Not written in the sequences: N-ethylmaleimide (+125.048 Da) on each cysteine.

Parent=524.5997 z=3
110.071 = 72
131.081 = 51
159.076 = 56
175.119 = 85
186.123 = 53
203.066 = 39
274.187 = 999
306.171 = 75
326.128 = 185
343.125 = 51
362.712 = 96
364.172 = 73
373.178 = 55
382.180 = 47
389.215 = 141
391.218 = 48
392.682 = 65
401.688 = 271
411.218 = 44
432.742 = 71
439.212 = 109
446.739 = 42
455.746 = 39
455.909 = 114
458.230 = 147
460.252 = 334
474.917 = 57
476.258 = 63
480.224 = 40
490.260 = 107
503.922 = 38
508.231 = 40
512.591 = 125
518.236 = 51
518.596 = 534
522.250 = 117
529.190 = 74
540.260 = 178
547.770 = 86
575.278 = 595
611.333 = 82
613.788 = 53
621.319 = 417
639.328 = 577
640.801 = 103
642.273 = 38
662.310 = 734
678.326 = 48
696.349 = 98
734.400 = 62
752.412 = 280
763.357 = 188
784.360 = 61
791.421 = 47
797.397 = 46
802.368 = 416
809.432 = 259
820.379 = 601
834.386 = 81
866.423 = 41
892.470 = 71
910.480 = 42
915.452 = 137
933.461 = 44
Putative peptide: MGHITVLGTSDADVR
Reliability: 0.99
Could also be: none
Modifications: none | Chemical formula: C65H110N20O23S | Explained intensity: 84% | Cleavages seen: 12 of 14 | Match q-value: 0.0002
Ions assigned:
mz,ion
110.07,imm. H
131.08,int. GT-CO
159.08,int. GT
175.12,y1
203.07,int. SD
274.19,y2
326.13,b3
373.18,y7-H2O^2+
382.18,y7^2+
389.22,y3
401.69,y8-H2O^2+
411.22,a4
439.21,b4
446.74,b9-H2O^2+
455.75,b9^2+
458.23,y9-H2O^2+
460.25,y4
490.26,b10-H2O^2+
518.60,precursor-H2O^3+
522.25,b5-H2O
540.26,b5
547.77,b11-H2O^2+
575.28,y5
611.33,a6
621.32,b6-H2O
639.33,b6
640.80,b13-H2O^2+
662.31,y6
734.40,b7-H2O
752.41,b7
763.36,y7
791.42,b8-H2O
802.37,y8-H2O
809.43,b8
820.38,y8
892.47,b9-H2O
910.48,b9
915.45,y9-H2O
933.46,y9

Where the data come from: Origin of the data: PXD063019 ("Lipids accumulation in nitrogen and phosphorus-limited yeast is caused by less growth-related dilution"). Organisms in this study: Yarrowia lipolytica and Rhodotorula toruloides. Sample details: strain: IFO0880; material: cells; method: label-free data-dependent acquisition, Orbitrap Fusion Lumos. The digesting enzyme was trypsin. Acquired with HCD fragmentation.